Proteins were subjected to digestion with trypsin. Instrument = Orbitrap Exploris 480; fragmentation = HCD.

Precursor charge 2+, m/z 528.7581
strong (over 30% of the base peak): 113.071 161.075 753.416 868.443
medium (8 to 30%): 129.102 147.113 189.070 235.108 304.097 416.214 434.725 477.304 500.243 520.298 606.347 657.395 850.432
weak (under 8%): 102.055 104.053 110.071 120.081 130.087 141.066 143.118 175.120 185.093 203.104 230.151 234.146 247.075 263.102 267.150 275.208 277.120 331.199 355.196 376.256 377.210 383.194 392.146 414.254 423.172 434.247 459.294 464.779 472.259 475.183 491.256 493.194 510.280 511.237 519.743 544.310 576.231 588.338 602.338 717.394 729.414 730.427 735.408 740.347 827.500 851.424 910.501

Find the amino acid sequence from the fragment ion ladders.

Neutral mass 1055.502 Da (precursor m/z 528.7581, 2+).

y series, read from the C-terminus, starting from water plus a proton (19.018):
y1 147.113: +128.095 = K
y2 275.208: +128.095 = K
y3 376.256: +101.048 = T
y4 477.304: +101.048 = T
y5 606.347: +129.043 = E
y6 753.416: +147.069 = F
y7 868.443: +115.027 = D
Last y ion to whole peptide (MH+): 188.07 = a gap that could be G + M, or S + T

b series | from N-terminus | start H+ (1.007):
b2 189.070: +188.063 = a gap that could be G + M, or S + T
b3 304.097: +115.027 = D

These steps get as far as {188.063}DFETTKK, leaving the gaps open.

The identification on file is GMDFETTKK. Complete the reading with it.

188.063 Da is GM, whose residues add up to 188.062.
Whole peptide: calculated 1055.496 Da, measured 1055.502.

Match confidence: firm, 99%
Ions assigned: 102.055 = Imm-E | 104.053 = Imm-M | 120.081 = Imm-F | 129.102 = y1-H2O | 130.087 = y1-NH3 | 147.113 = y1 | 161.075 = a2 | 185.093 = internal TT-H2O | 189.070 = b2 | 203.104 = internal TT | 230.151 = y4-H2O++ | 235.108 = internal DF-CO | 247.075 = internal MD | 263.102 = internal DF | 275.208 = y2 | 277.120 = internal FE | 304.097 = b3 | 331.199 = internal TTK | 376.256 = y3 | 377.210 = y6++ | 392.146 = internal DFE | 434.725 = y7++ | 459.294 = y4-H2O | 477.304 = y4 | 493.194 = internal DFET | 500.243 = y8++ | 588.338 = y5-H2O | 606.347 = y5 | 735.408 = y6-H2O | 753.416 = y6 | 850.432 = y7-H2O | 851.424 = y7-NH3 | 868.443 = y7